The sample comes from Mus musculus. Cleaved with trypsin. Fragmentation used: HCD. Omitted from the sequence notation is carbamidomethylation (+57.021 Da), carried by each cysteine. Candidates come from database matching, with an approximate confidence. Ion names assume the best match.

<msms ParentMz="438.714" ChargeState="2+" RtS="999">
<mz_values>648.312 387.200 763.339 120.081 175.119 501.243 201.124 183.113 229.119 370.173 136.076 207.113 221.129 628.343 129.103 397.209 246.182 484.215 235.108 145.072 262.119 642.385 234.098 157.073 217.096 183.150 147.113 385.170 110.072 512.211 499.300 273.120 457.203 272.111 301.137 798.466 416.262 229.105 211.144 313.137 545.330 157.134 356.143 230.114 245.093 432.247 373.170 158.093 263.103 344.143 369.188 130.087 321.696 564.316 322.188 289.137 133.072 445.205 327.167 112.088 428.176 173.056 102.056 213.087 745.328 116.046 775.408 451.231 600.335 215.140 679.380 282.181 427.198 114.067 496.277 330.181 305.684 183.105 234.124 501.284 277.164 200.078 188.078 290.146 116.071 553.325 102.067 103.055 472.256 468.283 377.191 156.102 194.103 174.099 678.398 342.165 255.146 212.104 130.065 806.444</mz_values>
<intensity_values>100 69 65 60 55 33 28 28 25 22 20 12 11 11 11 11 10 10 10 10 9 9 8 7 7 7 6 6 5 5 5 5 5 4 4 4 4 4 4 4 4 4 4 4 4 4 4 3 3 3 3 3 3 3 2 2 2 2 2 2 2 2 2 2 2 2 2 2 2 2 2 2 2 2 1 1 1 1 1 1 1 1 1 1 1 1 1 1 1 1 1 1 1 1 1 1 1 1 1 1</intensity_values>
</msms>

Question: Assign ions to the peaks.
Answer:
175.119 → y1 +R
290.146 → y2 +D
387.200 → y3 +P
501.243 → y4 +N
648.312 → y5 +F
763.339 → y6 +D
229.119 → b2 +LD
158.093 → y1-NH3
273.120 → y2-NH3
369.188 → y3-H2O
370.173 → y3-NH3
484.215 → y4-NH3
745.328 → y6-H2O
373.170 → y6-H2O++
201.124 → a2
212.104 → int. NP
213.087 → int. PD
234.124 → int. FN-CO
235.108 → int. DF-CO
262.119 → int. FN
263.103 → int. DF
112.088 → imm. R-NH3
120.081 → imm. F

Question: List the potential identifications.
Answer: LDFNPDR
Probability correct: 99%

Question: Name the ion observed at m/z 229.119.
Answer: m/z 229.119 is assigned as b2, that is, the first 2 residues (LD), charge 1+.

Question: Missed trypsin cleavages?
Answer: The peptide contains none.

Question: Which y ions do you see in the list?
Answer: y1, y2, y3, y4, y5 and y6.